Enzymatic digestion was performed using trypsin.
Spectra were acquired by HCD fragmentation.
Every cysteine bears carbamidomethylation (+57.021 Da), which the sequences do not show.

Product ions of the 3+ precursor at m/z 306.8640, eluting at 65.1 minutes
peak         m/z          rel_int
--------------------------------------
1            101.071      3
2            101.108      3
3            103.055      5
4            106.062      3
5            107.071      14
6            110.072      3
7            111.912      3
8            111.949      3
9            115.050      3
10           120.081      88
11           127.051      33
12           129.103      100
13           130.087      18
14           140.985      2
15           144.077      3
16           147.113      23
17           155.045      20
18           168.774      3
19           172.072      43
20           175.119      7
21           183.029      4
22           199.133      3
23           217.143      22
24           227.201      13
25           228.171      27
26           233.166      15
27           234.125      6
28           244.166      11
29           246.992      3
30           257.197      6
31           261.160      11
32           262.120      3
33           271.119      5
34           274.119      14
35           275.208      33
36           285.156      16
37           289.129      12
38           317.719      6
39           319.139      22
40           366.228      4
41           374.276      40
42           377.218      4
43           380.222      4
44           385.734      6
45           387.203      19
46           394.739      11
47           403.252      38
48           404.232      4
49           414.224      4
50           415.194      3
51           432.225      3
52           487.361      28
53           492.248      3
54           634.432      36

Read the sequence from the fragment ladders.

The precursor sits at m/z 306.8640 with charge 3+, so the neutral mass is 917.570 Da.

Take water plus a proton (19.018) as the start and read the y series from the C-terminus:
y1 147.113: +128.095 = K
y2 275.208: +128.095 = K
y3 374.276: +99.068 = V
y4 487.361: +113.085 = L/I
y5 634.432: +147.071 = F
From the last y ion up to MH+: 284.15 = maybe F + H, or Q + R; order not shown

b series, read from the N-terminus, beginning at a proton (1.007):
b? 285.156: +284.149 = maybe Q + R; order not shown
b? 432.225: +147.069 = F

Putting the steps together: [284.149]FLVKK. This is not a full sequence. L stands for leucine or isoleucine, which have the same mass.

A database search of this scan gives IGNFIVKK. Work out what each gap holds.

Gap 284.149 -> IGN (284.148)
Total: 917.570 Da calculated, 917.570 Da from the precursor.

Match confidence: high
Matched peaks: {"101.108": "immonium K", "120.081": "immonium F", "129.103": "y1-H2O+", "130.087": "y1-NH3+", "144.077": "int GN-CO", "147.113": "y1+", "172.072": "int GN", "228.171": "int VK", "233.166": "int FI-CO", "234.125": "int NF-CO", "257.197": "y2-H2O+", "261.160": "int FI", "262.120": "int NF", "275.208": "y2+", "285.156": "b3+", "317.719": "y5++", "319.139": "int GNF", "366.228": "y6-NH3++", "374.276": "y3+", "394.739": "y7-NH3++", "403.252": "y7++", "404.232": "a4+", "415.194": "b4-NH3+", "432.225": "b4+", "487.361": "y4+", "634.432": "y5+"}